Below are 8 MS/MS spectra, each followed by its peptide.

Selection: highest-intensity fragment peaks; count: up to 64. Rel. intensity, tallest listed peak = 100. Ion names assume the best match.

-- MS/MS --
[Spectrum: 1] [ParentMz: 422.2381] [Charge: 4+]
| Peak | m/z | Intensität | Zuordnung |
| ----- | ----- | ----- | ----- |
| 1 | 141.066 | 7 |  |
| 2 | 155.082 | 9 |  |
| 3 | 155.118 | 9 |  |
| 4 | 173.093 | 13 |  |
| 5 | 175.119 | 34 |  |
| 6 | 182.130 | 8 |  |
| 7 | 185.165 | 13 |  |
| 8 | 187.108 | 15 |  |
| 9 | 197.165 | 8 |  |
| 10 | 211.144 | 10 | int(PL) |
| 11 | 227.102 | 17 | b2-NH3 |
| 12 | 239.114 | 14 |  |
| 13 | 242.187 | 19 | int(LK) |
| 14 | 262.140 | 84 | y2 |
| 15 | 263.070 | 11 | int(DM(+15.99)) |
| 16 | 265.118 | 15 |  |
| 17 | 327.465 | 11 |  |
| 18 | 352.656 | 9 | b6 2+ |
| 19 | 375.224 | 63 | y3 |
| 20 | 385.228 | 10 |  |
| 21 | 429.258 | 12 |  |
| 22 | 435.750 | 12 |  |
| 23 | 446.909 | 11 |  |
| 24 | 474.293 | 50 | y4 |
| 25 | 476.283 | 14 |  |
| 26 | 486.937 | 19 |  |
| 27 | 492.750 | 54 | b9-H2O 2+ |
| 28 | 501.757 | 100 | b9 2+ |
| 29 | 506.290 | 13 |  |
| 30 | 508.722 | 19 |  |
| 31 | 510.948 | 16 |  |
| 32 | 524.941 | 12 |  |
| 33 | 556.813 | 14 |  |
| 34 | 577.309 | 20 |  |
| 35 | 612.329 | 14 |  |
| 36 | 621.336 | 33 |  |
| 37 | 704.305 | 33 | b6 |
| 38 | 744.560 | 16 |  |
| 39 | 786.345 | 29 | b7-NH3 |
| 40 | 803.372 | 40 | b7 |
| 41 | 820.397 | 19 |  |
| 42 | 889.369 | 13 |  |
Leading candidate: KDM(+15.99)ANQVKAPLVLKD
Estimated confidence: very likely, 90%
Cleavages seen: 6 of 14

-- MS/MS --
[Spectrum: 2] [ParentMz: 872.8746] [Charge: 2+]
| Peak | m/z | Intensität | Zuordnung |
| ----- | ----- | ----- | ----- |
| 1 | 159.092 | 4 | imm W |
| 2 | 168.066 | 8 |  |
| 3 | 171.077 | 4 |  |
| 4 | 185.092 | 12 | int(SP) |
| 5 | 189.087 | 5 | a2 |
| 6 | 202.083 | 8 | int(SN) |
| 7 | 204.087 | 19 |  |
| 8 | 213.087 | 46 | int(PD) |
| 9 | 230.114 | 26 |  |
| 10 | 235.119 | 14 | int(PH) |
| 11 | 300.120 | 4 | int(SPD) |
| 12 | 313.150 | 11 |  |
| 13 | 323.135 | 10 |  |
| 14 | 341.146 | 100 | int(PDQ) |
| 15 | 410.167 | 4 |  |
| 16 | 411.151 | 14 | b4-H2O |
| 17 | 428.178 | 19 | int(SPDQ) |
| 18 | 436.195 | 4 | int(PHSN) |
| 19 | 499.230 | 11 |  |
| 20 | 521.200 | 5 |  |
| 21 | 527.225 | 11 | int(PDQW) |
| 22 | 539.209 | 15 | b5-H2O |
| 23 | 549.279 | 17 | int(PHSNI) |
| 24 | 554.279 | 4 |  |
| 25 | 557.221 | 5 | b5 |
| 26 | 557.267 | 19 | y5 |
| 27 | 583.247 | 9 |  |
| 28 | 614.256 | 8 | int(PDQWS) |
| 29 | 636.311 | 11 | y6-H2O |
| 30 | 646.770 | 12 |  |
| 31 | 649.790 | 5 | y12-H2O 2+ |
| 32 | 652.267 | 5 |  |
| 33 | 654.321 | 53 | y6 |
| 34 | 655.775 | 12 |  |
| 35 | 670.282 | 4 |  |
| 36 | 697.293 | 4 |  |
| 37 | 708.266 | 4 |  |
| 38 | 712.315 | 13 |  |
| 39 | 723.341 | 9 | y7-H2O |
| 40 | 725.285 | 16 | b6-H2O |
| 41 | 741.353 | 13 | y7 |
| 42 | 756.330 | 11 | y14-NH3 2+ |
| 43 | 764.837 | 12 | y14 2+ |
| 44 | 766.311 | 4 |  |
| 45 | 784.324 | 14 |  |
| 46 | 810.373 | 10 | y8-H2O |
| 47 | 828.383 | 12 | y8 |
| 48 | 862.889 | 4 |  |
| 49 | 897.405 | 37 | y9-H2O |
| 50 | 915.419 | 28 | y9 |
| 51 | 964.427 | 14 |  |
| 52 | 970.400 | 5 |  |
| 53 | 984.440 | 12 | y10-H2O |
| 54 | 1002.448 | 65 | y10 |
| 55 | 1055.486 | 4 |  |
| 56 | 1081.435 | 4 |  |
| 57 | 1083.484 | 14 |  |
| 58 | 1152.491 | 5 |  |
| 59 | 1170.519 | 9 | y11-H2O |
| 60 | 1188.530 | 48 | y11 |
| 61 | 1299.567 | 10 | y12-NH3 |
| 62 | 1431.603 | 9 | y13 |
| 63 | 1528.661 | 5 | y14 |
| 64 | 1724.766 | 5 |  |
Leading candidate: ESPDQWSSSSPHSNIS
Estimated confidence: near certain, 99%
Cleavages seen: 9 of 15

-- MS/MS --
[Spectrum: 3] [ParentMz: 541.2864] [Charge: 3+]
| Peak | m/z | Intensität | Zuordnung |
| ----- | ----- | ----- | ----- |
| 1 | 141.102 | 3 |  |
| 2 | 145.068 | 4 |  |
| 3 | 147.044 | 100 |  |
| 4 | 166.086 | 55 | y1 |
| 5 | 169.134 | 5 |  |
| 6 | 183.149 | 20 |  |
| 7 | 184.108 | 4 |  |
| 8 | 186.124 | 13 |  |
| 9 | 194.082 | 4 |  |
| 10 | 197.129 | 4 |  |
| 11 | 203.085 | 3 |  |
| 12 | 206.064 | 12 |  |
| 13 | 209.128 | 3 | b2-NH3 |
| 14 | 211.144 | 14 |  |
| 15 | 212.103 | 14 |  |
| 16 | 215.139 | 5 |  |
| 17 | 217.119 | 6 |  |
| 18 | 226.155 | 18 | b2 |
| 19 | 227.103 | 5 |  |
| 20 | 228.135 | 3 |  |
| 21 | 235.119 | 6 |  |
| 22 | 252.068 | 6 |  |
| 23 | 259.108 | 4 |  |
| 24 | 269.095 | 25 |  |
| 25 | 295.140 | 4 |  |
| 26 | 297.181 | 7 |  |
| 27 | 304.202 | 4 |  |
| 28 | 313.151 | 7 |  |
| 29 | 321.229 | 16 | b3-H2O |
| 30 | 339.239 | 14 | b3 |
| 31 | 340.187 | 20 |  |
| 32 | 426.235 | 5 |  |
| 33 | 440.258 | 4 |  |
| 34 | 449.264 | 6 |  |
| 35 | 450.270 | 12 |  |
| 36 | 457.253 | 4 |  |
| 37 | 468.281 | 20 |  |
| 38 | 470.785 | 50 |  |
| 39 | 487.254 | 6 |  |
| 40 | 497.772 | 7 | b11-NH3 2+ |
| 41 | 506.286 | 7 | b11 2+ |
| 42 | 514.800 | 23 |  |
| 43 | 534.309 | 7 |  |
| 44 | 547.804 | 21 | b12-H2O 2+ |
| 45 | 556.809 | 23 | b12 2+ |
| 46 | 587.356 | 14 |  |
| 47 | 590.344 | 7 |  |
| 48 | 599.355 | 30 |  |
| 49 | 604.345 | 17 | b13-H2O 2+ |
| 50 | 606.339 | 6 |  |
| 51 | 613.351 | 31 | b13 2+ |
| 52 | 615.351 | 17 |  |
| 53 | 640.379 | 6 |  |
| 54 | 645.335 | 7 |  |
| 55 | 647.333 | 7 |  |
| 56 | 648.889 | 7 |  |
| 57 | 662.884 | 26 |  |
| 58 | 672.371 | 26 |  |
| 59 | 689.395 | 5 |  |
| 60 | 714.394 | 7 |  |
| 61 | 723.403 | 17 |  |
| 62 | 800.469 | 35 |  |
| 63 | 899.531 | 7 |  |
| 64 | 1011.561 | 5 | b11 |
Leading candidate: KPLGISSSSPGTLGSSF
Estimated confidence: very likely, 90%
Cleavages seen: 6 of 16

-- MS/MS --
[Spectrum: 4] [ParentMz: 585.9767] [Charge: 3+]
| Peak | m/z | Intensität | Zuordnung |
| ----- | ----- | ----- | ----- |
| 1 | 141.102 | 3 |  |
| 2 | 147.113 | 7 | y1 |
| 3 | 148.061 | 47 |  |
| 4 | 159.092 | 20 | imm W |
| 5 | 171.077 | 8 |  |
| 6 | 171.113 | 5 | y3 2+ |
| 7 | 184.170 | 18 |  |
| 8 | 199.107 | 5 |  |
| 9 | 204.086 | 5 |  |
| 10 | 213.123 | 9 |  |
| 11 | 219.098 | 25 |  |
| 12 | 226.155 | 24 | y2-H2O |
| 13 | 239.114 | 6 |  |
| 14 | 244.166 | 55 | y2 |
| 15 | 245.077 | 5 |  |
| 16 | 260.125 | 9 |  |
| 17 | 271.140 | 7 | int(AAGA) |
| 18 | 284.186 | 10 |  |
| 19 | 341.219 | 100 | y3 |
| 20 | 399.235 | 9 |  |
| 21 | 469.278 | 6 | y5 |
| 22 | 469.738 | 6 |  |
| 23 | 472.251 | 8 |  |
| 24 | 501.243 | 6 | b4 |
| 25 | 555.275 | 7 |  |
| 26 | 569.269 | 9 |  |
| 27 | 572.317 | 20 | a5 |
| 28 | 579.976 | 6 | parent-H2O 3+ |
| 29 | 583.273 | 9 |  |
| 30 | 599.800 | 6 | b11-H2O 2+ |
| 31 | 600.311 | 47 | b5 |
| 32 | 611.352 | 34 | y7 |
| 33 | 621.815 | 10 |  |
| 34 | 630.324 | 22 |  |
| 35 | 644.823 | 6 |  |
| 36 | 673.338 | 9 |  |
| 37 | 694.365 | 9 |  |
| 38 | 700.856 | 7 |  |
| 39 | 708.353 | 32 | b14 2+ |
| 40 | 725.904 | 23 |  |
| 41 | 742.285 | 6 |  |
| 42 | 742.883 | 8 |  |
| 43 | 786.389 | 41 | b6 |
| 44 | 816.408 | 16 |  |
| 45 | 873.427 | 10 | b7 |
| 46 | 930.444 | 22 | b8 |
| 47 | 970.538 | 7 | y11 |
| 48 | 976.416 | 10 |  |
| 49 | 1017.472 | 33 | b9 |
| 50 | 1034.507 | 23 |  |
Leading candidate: TDRQVWSGSKAAGAPPK
Estimated confidence: near certain, 99%
Cleavages seen: 11 of 16

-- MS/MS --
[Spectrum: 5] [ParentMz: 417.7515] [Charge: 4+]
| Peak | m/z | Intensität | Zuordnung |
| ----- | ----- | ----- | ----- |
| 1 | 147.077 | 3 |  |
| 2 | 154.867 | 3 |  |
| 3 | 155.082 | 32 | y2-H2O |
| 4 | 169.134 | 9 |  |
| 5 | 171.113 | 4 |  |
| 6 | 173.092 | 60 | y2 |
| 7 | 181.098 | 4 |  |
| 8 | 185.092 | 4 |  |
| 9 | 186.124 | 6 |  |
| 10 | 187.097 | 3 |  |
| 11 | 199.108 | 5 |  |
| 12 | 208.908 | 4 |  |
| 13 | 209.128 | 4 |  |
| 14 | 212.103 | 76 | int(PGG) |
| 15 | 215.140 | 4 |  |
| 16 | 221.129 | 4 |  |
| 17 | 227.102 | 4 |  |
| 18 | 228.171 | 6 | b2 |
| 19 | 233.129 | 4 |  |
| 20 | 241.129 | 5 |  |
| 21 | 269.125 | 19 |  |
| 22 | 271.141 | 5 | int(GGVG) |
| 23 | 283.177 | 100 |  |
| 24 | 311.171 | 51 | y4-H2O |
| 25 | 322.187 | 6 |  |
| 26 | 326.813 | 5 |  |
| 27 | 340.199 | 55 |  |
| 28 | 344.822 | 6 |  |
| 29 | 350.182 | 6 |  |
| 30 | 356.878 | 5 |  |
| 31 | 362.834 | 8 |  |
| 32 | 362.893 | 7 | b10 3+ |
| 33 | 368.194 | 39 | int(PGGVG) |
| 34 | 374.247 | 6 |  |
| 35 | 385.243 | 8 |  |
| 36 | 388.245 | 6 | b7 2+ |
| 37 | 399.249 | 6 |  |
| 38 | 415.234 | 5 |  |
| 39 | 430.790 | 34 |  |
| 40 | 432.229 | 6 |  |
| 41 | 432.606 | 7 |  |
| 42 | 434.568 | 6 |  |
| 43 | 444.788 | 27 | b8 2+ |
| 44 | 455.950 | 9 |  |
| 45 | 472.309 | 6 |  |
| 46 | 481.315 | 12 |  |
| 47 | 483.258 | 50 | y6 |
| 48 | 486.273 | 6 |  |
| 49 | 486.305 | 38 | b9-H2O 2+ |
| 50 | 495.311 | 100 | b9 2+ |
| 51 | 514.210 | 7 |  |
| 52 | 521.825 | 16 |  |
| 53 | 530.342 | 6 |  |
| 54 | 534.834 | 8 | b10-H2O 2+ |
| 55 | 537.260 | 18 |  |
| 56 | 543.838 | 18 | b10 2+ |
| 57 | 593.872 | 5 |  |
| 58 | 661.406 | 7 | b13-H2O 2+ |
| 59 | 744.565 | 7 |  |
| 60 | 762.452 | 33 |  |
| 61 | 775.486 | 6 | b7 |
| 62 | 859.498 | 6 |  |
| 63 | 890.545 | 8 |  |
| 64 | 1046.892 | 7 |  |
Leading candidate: VKKKAGYITPVPGGVGP
Estimated confidence: very likely, 90%
Cleavages seen: 7 of 16

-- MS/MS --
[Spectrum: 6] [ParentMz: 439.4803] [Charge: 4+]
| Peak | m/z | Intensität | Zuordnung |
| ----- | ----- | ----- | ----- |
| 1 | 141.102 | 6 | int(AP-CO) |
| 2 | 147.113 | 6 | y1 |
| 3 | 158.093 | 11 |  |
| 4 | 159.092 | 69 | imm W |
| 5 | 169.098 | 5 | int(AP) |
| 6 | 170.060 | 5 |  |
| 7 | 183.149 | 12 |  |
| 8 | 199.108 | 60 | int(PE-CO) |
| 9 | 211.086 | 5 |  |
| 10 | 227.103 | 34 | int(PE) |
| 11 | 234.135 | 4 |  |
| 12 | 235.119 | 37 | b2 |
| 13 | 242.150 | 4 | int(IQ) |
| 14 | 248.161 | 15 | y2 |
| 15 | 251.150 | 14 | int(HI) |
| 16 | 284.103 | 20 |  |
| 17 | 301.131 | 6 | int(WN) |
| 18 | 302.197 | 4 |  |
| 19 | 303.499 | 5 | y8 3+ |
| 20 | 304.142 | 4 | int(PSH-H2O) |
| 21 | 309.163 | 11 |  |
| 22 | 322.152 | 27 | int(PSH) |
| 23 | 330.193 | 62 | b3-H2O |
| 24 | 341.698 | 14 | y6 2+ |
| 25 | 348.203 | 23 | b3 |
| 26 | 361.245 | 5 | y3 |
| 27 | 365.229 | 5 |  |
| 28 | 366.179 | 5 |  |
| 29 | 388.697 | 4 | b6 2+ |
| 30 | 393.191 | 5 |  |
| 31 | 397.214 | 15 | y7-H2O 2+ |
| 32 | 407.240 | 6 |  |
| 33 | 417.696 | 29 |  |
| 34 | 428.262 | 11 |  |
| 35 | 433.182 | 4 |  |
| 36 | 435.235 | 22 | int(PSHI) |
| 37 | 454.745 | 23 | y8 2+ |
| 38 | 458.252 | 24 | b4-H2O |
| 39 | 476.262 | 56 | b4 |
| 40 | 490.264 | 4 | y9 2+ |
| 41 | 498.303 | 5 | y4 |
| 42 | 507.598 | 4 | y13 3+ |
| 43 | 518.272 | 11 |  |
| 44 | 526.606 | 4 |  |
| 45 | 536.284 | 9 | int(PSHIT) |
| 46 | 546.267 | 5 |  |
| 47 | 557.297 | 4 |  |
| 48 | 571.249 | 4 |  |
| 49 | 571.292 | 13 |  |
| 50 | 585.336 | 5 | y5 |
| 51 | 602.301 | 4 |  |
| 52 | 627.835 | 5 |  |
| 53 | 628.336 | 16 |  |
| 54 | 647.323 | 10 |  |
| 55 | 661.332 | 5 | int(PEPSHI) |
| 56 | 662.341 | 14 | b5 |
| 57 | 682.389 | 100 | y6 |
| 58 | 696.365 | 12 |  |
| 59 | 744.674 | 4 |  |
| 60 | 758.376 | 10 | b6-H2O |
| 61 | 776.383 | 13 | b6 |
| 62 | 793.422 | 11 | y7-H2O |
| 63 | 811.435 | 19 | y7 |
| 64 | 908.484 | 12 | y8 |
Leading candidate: HPIQWNAPEPSHITK
Estimated confidence: near certain, 99%
Cleavages seen: 13 of 14

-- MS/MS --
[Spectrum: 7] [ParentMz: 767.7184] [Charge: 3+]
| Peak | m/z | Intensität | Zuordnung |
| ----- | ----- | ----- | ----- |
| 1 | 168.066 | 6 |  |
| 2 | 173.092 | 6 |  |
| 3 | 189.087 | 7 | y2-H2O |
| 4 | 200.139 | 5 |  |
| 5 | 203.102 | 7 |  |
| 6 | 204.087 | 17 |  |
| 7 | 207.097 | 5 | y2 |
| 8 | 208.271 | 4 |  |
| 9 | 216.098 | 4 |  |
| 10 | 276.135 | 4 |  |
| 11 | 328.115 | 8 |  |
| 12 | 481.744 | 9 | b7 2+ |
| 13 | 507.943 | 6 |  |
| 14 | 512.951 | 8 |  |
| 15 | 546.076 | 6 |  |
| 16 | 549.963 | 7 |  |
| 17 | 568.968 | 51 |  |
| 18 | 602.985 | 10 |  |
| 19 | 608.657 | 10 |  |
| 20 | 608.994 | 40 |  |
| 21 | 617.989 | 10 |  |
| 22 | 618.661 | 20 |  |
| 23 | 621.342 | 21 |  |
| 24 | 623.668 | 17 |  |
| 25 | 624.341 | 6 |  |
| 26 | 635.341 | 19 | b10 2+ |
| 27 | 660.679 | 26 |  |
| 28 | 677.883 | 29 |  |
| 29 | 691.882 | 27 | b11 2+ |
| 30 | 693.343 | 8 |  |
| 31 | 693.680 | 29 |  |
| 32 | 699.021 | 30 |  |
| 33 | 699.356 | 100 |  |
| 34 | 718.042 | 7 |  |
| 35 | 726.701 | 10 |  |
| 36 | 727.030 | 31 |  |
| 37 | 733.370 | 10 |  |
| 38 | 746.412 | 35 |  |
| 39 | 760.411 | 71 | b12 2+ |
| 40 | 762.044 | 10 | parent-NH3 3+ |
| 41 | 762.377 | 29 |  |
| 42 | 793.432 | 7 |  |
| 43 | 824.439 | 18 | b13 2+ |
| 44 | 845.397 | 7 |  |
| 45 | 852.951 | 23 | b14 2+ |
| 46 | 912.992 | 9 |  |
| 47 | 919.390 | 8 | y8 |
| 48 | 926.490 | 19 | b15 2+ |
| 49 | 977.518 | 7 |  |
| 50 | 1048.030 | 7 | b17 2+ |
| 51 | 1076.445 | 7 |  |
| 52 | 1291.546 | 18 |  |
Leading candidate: KEDRRYNPPIIHQGFQDTS
Estimated confidence: very likely, 90%
Cleavages seen: 8 of 18

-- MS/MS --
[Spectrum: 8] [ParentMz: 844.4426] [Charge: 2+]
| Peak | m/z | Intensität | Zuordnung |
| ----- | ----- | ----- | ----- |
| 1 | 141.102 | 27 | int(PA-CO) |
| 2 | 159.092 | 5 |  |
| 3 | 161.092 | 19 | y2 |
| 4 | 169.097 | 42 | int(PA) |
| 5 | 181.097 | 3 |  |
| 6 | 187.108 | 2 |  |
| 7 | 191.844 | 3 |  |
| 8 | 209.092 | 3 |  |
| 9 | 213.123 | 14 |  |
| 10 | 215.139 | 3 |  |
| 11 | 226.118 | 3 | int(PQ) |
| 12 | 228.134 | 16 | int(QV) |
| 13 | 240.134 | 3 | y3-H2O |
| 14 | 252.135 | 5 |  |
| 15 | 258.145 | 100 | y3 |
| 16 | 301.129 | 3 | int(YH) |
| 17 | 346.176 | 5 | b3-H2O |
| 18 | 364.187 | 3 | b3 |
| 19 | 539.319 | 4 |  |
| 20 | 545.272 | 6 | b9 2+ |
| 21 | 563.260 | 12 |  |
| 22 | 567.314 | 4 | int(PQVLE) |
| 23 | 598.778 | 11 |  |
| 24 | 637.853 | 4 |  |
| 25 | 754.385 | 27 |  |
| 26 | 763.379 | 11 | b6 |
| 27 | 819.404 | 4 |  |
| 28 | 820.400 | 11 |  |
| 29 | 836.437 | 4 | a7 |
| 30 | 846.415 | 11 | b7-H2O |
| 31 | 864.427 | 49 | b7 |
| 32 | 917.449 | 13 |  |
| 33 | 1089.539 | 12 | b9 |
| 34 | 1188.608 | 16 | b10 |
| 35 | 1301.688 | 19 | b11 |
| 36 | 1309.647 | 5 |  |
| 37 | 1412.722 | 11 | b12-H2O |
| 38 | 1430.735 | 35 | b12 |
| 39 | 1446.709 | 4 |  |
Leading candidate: YSLVYHTPQVLEPAA
Estimated confidence: near certain, 99%
Cleavages seen: 8 of 14

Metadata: MHC-II (I-Ab) complexes were immunoprecipitated with Y-3P antibody, acid-eluted and cleaned by SCX and C18 solid-phase extraction. Bacterial pellets were lysed in SDC and digested with Lys-C/trypsin. Nano-LC C18 reversed phase with positive-mode HCD DDA on a Q Exactive. No protease digestion was performed before the peptides were measured. What were the spectra measured on? Q Exactive.